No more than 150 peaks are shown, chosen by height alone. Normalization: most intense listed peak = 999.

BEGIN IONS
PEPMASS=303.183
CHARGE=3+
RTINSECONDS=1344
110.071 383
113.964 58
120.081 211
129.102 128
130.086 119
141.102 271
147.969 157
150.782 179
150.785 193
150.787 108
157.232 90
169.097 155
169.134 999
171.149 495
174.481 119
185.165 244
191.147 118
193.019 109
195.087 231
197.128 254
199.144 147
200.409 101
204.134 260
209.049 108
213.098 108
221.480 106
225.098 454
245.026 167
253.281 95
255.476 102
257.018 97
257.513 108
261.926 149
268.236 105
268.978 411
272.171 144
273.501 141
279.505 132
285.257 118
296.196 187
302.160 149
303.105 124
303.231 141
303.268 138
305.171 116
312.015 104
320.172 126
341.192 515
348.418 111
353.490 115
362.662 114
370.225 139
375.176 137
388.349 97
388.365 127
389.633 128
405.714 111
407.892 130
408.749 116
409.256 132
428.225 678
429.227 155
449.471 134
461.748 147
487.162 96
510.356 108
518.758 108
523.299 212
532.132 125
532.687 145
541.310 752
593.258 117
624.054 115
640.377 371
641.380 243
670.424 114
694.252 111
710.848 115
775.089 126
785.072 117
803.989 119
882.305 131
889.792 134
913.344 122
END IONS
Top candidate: APVVISHGK (99%)
Modified residues: none
Elemental formula: C41H70N12O11
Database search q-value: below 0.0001
Measured neutral mass: 906.527 Da
Residues whose order the peaks leave open: G8-K9
Fragment assignments: 110.071 is Imm-H, 129.102 is y1-18, 130.086 is y1-17, 141.102 is a2, 169.097 is b2, 204.134 is y2, 279.505 is y8(3+), 296.196 is internal PVV, 341.192 is y3, 370.225 is y7(2+), 428.225 is y4, 429.227 is y4 M+1, 523.299 is y5-18, 541.310 is y5, 640.377 is y6, 641.380 is y6 M+1

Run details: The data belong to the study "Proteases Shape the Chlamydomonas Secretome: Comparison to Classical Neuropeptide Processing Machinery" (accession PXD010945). Taxonomy: Chlamydomonas reinhardtii. Sample conditions: material: soluble secretome of mating gametes; extract: SDS-PAGE gel slice, tryptic digest. Cleaved with trypsin. The mass spectrometer used for acquisition was Orbitrap Fusion.